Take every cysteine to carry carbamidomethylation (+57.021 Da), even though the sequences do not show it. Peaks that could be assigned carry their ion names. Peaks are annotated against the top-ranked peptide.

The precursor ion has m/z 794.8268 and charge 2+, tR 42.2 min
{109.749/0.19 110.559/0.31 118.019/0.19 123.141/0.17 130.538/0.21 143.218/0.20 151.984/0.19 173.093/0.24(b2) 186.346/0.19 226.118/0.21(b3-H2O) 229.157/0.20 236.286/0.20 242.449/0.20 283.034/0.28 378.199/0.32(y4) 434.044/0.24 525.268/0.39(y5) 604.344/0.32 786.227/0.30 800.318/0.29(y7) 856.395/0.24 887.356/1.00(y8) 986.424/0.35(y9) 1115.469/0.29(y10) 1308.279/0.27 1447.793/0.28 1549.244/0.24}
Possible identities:
* ATADDEVSCDFGSSK, very strong
PTMs: only the fixed ones
Monoisotopic mass: 1587.6359 Da
Precursor mass error: +2.0 ppm
Bond coverage: 7 of 14
Measured neutral mass: 1587.639 Da
Stretches of unproven order: A1-T2, A3-D5, C9-D10, G12-K15

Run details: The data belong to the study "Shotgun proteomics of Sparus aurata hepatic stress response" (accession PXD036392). Source organism: Sparus aurata. enzyme=trypsin. Recorded on Q Exactive.